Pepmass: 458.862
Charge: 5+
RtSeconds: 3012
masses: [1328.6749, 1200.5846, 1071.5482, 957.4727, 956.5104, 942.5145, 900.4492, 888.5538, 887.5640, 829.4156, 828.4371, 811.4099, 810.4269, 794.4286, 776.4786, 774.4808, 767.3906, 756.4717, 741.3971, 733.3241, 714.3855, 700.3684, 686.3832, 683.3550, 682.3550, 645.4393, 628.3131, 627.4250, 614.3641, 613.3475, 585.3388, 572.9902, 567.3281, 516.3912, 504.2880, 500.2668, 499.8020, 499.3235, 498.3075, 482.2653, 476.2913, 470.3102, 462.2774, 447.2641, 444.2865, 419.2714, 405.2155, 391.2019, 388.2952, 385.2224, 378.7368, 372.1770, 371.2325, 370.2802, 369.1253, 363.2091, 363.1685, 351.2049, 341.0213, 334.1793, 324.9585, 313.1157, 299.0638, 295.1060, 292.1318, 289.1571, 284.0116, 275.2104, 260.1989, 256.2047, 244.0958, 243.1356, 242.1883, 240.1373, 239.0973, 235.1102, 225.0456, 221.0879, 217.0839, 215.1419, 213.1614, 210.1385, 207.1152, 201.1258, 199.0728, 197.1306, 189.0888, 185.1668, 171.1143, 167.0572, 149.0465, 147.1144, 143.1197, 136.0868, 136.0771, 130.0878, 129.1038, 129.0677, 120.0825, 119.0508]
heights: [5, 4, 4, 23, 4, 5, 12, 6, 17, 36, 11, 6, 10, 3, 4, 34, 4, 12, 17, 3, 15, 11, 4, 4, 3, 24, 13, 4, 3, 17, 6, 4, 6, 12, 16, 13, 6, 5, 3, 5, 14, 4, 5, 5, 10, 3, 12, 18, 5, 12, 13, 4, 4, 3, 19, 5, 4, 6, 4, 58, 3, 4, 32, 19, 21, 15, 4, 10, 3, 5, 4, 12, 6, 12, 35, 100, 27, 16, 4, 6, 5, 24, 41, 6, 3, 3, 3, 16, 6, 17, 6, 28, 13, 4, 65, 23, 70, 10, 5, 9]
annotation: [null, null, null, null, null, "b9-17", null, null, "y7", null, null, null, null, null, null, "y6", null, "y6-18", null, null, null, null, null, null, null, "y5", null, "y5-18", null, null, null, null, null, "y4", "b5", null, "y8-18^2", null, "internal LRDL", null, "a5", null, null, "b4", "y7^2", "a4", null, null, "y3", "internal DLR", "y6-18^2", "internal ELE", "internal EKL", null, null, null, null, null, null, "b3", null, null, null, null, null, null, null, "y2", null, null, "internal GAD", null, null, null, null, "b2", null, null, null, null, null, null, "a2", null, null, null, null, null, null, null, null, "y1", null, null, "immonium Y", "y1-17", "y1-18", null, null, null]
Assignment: YAVIGADLRDLSELEEKLKK
Conf.: secure
PTMs: none
Elemental formula: C102H172N26O33
Matched intensity: 47%
Bond coverage: 11 of 19
Measured neutral mass: 2289.274 Da

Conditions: The specimen is from Homo sapiens. Protein cleavage by trypsin. Peptides were fragmented with HCD.